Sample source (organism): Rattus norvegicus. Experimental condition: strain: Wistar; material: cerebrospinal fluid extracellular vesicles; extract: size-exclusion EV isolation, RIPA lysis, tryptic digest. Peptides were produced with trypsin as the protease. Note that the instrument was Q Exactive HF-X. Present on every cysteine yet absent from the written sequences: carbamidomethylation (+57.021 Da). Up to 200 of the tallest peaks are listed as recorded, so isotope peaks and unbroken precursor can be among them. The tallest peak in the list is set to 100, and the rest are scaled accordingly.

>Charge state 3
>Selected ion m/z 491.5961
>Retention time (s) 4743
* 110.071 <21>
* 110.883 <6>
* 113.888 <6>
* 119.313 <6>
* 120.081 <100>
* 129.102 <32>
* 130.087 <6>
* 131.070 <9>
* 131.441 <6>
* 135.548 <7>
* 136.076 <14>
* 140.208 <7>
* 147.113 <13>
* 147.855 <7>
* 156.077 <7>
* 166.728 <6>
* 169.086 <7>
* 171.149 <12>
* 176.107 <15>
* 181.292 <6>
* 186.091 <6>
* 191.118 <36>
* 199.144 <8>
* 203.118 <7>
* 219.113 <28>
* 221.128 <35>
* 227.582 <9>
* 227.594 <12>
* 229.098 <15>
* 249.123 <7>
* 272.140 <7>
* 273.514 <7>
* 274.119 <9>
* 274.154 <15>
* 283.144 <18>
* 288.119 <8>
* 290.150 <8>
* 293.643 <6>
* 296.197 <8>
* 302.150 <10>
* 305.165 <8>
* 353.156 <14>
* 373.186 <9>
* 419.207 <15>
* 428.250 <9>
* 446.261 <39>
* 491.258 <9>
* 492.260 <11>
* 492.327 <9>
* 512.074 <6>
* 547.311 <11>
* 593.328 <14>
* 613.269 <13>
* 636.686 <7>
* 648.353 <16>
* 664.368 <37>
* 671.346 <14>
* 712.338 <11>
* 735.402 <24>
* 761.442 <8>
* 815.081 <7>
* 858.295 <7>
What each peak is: y1+ 147.113; y5+ 547.311; y5++ 274.154; y6+ 648.353; y7+ 761.442; b3+ 353.156; b5+ 613.269; b6+ 712.338; y1-H2O+ 129.102; y1-NH3+ 130.087; H immonium 110.071; Y immonium 136.076
Assignment: SQHPYVLTADTLK
Conf.: 99%
Formula: C66H105N17O21; Precursor mass error: -0.4 ppm; Explained intensity: 20%; Cleavages seen: 6 of 12; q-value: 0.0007; Residues the ladder does not order: S1-H3, P4-Y5, A9-L12